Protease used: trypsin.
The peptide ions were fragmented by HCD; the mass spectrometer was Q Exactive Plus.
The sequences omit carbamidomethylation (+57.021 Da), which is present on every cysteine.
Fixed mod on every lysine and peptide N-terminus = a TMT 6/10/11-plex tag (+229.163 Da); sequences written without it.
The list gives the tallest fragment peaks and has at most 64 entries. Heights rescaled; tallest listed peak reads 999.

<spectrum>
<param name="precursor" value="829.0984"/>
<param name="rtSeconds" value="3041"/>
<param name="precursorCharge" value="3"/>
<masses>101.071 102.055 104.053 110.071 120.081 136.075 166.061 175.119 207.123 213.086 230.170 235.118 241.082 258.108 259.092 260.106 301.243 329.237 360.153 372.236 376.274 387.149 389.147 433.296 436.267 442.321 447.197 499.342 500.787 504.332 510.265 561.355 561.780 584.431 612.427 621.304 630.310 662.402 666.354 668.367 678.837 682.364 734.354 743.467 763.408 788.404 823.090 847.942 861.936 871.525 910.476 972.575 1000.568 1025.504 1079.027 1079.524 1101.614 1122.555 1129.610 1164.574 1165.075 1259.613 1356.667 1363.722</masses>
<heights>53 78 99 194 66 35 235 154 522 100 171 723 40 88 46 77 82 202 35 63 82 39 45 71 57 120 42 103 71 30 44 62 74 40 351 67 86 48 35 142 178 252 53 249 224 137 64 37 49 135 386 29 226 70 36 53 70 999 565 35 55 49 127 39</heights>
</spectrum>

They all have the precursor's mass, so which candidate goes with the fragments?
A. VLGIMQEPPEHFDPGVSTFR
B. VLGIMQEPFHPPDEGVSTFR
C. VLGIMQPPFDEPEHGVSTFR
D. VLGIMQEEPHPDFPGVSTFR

Candidate D: VLGIMQEEPHPDFPGVSTFR.

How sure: near certain, 99%
Annotation: imm(Q) 101.07; imm(E) 102.06; imm(M) 104.05; imm(H) 110.07; imm(F) 120.08; y1 175.12; int. PH-CO 207.12; int. PD 213.09; whole tag 230.17; int. PH 235.12; int. EE-H2O 241.08; int. QE 258.11; int. EE 259.09; int. MQ 260.11; a1 301.24; b1 329.24; int. PDF 360.15; int. QEE 387.15; int. MQE 389.15; b2 442.32; int. PHPD 447.20; b3 499.34; y4 510.27; y10 2+ 561.78; a4 584.43; b4 612.43; y11-H2O 2+ 621.30; y11 2+ 630.31; y6 666.35; y12 2+ 678.84; b10 2+ 682.36; y13-H2O 2+ 734.35; b5 743.47; y7 763.41; b12 2+ 788.40; p-H2O 3+ 823.09; b13 2+ 861.94; b6 871.53; y8 910.48; a7 972.58; b7 1000.57; y9 1025.50; y19 2+ 1079.03; y19 2+ isotope 1079.52; a8 1101.61; y10 1122.56; b8 1129.61; y11 1259.61; y12 1356.67; b10 1363.72